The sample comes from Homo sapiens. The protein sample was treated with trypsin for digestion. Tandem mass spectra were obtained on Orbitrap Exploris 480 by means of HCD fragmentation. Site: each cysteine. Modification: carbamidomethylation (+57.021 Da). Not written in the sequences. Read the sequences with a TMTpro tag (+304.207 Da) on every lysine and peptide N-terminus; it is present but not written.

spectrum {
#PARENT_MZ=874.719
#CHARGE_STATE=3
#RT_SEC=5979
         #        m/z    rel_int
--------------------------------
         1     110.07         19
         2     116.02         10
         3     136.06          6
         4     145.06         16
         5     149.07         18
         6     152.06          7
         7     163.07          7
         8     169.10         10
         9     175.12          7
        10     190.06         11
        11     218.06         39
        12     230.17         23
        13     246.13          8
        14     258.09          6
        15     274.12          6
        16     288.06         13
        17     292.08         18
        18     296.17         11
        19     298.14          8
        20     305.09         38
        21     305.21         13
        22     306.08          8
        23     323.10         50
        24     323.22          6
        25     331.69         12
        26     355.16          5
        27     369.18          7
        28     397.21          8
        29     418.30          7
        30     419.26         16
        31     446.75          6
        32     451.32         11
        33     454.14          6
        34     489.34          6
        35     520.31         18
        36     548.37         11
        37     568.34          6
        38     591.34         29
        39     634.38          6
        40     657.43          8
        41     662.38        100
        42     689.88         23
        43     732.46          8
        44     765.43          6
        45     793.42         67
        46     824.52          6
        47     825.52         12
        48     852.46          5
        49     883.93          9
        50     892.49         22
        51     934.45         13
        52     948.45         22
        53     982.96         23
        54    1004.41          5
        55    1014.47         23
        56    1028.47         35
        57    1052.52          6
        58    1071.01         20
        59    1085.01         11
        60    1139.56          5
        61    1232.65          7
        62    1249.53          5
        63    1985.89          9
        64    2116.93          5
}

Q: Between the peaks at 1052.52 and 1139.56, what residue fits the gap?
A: The observed gap, 87.04, agrees with the residue mass of serine (S), 87.03.

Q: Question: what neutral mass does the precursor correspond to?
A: The value is 2621.135 Da, the product of (m/z − 1.00728) and 3.

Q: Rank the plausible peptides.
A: NTAAMVCSLENRDECLMCGS, probability 0.99

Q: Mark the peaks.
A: 163.07 = y2 | 323.10 = y3 | 454.14 = y4 | 419.26 = b1 | 520.31 = b2 | 591.34 = b3 | 662.38 = b4 | 793.42 = b5 | 892.49 = b6 | 1052.52 = b7 | 1139.56 = b8 | 883.93 = b13++ | 948.45 = b14++ | 1028.47 = b15++ | 1085.01 = b16++ | 145.06 = y2-H2O | 305.09 = y3-H2O | 634.38 = a4 | 765.43 = a5 | 190.06 = internal-CG-CO | 218.06 = internal-CG | 246.13 = internal-CL-CO | 274.12 = internal-CL | 292.08 = internal-MC | 305.21 = cleaved tag

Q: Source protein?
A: Ribonucleoside-diphosphate reductase large subunit (RRM1, P23921), residues 773 to 792.

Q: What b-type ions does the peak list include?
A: b1, b2, b3, b4, b5, b6, b7, b8, b13, b14, b15 and b16.

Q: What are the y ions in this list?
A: y2, y3 and y4.

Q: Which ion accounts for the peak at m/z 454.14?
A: m/z: 454.14 | Ion: y4 | Description: the last 4 residues (MCGS), charge 1+